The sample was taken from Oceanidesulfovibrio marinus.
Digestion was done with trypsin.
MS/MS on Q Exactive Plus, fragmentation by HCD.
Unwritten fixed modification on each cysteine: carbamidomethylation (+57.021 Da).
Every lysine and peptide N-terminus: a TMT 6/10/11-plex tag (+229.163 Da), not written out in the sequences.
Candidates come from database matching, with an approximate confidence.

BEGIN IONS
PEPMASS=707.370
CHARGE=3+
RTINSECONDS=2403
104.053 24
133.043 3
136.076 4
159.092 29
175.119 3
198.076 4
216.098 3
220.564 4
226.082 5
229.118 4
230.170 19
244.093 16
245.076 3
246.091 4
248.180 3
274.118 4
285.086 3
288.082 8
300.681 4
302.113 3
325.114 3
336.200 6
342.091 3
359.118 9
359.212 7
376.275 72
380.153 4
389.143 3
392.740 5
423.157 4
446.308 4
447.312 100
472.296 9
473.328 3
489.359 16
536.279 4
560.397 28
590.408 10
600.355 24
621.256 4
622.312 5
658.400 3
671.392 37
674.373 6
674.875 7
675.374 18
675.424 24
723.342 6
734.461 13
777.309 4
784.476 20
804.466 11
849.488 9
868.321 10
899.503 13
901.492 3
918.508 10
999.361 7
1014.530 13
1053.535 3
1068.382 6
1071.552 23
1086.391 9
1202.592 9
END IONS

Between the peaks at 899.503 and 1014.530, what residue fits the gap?
For a gap of 115.027, the match is aspartate (D), with residue mass 115.027.

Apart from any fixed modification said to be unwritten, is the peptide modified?
None to report.

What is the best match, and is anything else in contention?
ELQALDDGMNEDIAK (99%)

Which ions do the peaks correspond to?
104.053	imm. M
216.098	NE-CO internal
226.082	NE-H2O internal
229.118	LD internal
230.170	intact tag
244.093	NE internal
245.076	ED internal
246.091	MN internal
288.082	DDG internal
359.118	NED internal
359.212	b1
376.275	y1
447.312	y2
472.296	b2
560.397	y3
600.355	b3
658.400	y4-NH3
671.392	b4
675.424	y4
784.476	b5
804.466	y5
899.503	b6
918.508	y6
1014.530	b7
1053.535	b8-H2O
1071.552	b8
1202.592	b9

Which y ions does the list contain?
y1, y2, y3, y4, y5 and y6.

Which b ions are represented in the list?
b1, b2, b3, b4, b5, b6, b7, b8 and b9.